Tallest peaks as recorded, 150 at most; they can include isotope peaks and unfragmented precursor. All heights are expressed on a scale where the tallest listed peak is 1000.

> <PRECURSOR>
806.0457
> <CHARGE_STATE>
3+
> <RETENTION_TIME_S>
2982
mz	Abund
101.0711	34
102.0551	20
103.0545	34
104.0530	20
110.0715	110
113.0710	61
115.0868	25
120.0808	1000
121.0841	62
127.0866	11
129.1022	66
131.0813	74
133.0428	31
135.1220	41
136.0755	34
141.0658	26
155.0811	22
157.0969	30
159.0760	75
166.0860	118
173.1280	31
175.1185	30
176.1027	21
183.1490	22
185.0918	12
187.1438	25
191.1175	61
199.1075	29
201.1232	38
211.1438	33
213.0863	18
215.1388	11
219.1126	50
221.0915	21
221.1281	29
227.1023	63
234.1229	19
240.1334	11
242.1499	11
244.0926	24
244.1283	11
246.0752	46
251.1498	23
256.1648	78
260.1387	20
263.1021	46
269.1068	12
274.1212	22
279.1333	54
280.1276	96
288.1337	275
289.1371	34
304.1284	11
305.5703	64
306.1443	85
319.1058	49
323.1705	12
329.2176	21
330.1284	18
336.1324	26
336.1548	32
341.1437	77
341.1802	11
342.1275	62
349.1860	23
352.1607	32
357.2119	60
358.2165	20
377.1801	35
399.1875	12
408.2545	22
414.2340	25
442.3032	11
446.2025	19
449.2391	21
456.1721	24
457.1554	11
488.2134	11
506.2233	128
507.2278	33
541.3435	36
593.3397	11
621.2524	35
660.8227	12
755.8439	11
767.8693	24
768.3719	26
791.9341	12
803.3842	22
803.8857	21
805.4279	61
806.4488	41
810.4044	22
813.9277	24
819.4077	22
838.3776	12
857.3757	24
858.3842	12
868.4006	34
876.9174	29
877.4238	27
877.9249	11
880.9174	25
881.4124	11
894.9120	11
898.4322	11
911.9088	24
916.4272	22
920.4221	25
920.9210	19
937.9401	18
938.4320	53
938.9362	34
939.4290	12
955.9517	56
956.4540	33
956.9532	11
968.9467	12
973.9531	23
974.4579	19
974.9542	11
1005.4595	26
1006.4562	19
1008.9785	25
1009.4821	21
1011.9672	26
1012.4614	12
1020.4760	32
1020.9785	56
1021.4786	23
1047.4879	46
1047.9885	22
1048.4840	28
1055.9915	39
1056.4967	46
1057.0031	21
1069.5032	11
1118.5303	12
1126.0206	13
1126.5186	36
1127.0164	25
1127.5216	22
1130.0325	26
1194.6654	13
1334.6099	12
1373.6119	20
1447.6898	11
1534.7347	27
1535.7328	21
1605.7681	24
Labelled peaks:
* 102.0551 = imm. E
* 110.0715 = imm. H
* 120.0808 = imm. F
* 121.0841 = imm. F isotope
* 131.0813 = a2
* 133.0428 = imm. C(cam)
* 141.0658 = b2-H2O
* 159.0760 = b2
* 166.0860 = y1
* 173.1280 = int(SL-CO)
* 185.0918 = int(DP-CO)
* 191.1175 = int(FA-CO)
* 199.1075 = int(PE-CO)
* 201.1232 = int(SL)
* 213.0863 = int(DP)
* 219.1126 = int(FA)
* 227.1023 = int(PE)
* 244.0926 = int(EN)
* 244.1283 = int(DK)
* 251.1498 = int(LH)
* 263.1021 = y2-NH3
* 280.1276 = y2
* 288.1337 = b3-H2O
* 289.1371 = b3-H2O isotope
* 306.1443 = b3
* 341.1437 = int(PEN)
* 342.1275 = int(DPE)
* 349.1860 = a4
* 352.1607 = int(HVD)
* 357.2119 = int(DKL)
* 358.2165 = int(DKL) isotope
* 377.1801 = b4
* 446.2025 = b5-H2O
* 456.1721 = int(DPEN)
* 488.2134 = y4-H2O
* 506.2233 = y4
* 507.2278 = y4 isotope
* 621.2524 = y5
* 755.8439 = y12++
* 803.3842 = y13-H2O++
* 803.8857 = y13-H2O++ isotope
* 857.3757 = y7
* 858.3842 = y7 isotope
* 868.4006 = y14-NH3++
* 898.4322 = b16++
* 911.9088 = y15-NH3++
* 920.4221 = y15++
* 920.9210 = y15++ isotope
* 955.9517 = b17++
* 956.4540 = b17++ isotope
* 956.9532 = b17++ 2nd isotope
* 1011.9672 = y17-NH3++
* 1012.4614 = y17-NH3++ isotope
* 1020.4760 = y17++
* 1020.9785 = y17++ isotope
* 1021.4786 = y17++ 2nd isotope
* 1047.4879 = y18-NH3++
* 1047.9885 = y18-NH3++ isotope
* 1048.4840 = y18-NH3++ 2nd isotope
* 1055.9915 = y18++
* 1056.4967 = y18++ isotope
* 1057.0031 = y18++ 2nd isotope
* 1126.0206 = b20++
* 1373.6119 = y11
Hits:
1. GTFASLSELHC(cam)DKLHVDPENF 99%
Modifications: carbamidomethylation on C11; Elemental formula: C106H158N28O35S; Mass error: -0.5 ppm; Explained intensity: 63%; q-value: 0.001; Measured neutral mass: 2415.115 Da

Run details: The sample was sourced from Mus musculus. The sample: treatment: pulsed SILAC heavy lysine diet. Enzyme: trypsin. Fragmentation was done with HCD.